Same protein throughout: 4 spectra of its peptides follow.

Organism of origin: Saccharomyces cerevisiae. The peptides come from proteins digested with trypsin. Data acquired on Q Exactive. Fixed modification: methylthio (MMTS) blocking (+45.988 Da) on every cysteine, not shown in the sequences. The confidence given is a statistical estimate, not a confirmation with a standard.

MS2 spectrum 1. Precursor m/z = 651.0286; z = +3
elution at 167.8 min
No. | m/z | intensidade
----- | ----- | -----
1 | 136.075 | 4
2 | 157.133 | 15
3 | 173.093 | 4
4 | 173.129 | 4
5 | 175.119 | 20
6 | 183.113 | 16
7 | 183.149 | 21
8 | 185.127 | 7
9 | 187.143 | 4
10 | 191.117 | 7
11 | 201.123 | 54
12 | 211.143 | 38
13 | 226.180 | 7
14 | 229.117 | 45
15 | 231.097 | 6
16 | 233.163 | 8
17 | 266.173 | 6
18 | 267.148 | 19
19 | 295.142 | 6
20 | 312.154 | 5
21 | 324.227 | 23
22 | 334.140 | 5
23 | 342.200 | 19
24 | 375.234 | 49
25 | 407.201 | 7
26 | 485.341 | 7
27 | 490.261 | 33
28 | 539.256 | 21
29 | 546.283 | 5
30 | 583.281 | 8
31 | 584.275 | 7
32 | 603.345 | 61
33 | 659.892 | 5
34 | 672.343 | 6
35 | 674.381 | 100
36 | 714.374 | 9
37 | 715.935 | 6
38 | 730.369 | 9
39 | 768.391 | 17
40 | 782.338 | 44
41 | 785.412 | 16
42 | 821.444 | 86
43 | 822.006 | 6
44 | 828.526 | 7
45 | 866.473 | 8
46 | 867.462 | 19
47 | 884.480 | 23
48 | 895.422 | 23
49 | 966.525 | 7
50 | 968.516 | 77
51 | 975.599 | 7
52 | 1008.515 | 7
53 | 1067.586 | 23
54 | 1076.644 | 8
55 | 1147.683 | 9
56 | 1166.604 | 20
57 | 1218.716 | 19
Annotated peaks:
175.119	y1 +R
375.234	y3 +SL
490.261	y4 +D
603.345	y5 +I
674.381	y6 +A
821.444	y7 +F
968.516	y8 +F
1067.586	y9 +V
185.127	b2 +IA
714.374	b7
785.412	b8 +A
884.480	b9 +V
583.281	b6-H2O
768.391	b8-NH3
866.473	b9-H2O
867.462	b9-NH3
966.525	b10-NH3
157.133	a2
173.093	int AT
173.129	int SL-CO
183.113	int SL-H2O
201.123	int SL
229.117	int ID
267.148	int FF-CO
295.142	int FF
Likeliest peptide: IATNSNLAVVFFAIDSLR
ID confidence: near certain
Probable co-eluting peptide: LFADVTTVLPLIVAATFASGKPIKK, charge 4, m/z 650.89; its peaks: y4 485.341, y8 828.526, y9 975.599, y10 1076.644, y11 1147.683, y12 1218.716

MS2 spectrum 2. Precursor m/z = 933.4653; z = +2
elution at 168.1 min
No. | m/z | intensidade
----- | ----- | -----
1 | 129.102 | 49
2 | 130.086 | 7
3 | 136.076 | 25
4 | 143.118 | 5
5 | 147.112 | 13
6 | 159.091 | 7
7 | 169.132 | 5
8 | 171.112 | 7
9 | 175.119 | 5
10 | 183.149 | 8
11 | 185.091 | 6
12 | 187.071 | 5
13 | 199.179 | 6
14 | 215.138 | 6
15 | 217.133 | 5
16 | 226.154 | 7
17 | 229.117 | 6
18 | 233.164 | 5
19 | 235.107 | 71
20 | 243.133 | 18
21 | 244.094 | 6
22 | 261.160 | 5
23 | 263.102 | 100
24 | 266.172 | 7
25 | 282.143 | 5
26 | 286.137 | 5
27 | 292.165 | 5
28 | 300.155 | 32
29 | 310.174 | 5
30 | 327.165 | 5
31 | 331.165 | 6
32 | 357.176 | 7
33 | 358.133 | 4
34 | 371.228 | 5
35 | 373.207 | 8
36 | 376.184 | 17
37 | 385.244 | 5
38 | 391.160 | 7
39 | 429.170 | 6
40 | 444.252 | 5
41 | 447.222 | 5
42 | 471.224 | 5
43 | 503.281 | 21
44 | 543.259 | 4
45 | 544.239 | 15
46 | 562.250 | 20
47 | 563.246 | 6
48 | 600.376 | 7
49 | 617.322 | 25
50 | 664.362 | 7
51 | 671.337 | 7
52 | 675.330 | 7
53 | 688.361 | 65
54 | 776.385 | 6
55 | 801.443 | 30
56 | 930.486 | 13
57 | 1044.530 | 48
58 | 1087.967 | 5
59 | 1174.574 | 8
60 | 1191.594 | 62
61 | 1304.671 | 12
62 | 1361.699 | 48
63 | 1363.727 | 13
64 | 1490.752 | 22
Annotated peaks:
147.112	y1 +K
503.281	y4 +NEI
617.322	y5 +N
688.361	y6 +A
801.443	y7 +I
930.486	y8 +E
1044.530	y9 +N
1191.594	y10 +F
1304.671	y11 +L
1361.699	y12 +G
1490.752	y13 +E
263.102	b2 +DF
376.184	b3 +L
562.250	b5 +EG
675.330	b6 +L
129.102	y1-H2O
130.086	y1-NH3
371.228	y3-H2O
671.337	y6-NH3
1174.574	y10-NH3
544.239	b5-H2O
235.107	a2
143.118	int GL-CO
171.112	int GL
187.071	int EG
215.138	int LE-CO
233.164	int FL-CO
243.133	int LE
244.094	int NE
261.160	int FL
282.143	int LEG-H2O
300.155	int LEG
357.176	int NEI
358.133	int NNE
391.160	int FNE
429.170	int ANNE
447.222	int FLEG
Likeliest peptide: DFLEGLFNEIANNEIK
ID confidence: near certain

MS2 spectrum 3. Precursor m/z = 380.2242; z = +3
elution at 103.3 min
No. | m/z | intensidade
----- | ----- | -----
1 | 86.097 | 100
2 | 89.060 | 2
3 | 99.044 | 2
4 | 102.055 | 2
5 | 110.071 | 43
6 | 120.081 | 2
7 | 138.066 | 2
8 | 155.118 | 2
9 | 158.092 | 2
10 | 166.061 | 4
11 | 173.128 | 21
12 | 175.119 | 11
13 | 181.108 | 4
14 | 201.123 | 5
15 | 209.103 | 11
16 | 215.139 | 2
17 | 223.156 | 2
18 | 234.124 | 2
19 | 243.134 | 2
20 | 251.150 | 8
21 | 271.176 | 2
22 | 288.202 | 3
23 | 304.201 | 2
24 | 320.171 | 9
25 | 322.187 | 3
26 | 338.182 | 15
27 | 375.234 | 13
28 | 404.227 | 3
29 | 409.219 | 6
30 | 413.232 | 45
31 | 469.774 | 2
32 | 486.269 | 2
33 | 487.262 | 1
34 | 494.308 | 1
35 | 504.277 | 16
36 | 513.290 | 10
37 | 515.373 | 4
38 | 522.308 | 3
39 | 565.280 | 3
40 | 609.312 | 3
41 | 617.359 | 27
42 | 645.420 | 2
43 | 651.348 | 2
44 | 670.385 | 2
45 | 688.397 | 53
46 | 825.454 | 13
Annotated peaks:
175.119	y1 +R
288.202	y2 +L
375.234	y3 +S
504.277	y4 +E
617.359	y5 +L
688.397	y6 +A
825.454	y7 +H
413.232	y7++
469.774	y8++ +L
513.290	y9++ +S
201.123	b2 +LS
522.308	b5 +LHA
158.092	y1-NH3
271.176	y2-NH3
486.269	y4-H2O
670.385	y6-H2O
404.227	y7-H2O++
173.128	a2
494.308	a5
181.108	int HA-CO
209.103	int HA
215.139	int LE-CO
223.156	int LH-CO
243.134	int LE
251.150	int LH
320.171	int SLH-H2O
322.187	int LHA
338.182	int SLH
409.219	int SLHA
86.097	immonium L/I
102.055	immonium E
110.071	immonium H
Likeliest peptide: LSLHALESLR
ID confidence: near certain

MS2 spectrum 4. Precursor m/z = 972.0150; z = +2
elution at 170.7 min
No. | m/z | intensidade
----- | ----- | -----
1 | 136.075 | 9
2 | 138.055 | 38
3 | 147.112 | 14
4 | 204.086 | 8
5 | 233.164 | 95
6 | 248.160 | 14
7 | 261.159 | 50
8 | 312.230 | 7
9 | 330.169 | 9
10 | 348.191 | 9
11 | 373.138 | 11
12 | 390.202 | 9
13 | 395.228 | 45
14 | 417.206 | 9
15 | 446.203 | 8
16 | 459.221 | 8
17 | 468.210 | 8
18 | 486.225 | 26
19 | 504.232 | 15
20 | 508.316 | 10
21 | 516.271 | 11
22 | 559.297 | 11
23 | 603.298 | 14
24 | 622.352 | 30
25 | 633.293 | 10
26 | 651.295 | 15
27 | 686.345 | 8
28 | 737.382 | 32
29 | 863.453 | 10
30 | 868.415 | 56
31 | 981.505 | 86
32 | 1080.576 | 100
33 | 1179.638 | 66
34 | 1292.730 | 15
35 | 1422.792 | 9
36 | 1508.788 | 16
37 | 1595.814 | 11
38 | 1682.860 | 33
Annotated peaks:
147.112	y1 +K
248.160	y2 +T
395.228	y3 +F
508.316	y4 +I
622.352	y5 +N
737.382	y6 +D
868.415	y7 +M
981.505	y8 +L
1080.576	y9 +V
1179.638	y10 +V
1292.730	y11 +L
1508.788	y13 +SE
1595.814	y14 +S
1682.860	y15 +S
261.159	b2 +FI
348.191	b3 +S
651.295	b6 +SSE
863.453	b8 +LV
417.206	b4-H2O
633.293	b6-H2O
233.164	a2
Likeliest peptide: FISSSELVVLMDNIFTK
ID confidence: near certain

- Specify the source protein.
  ADP-ribosylation factor guanine nucleotide-exchange factor SEC7 (SEC7, P11075).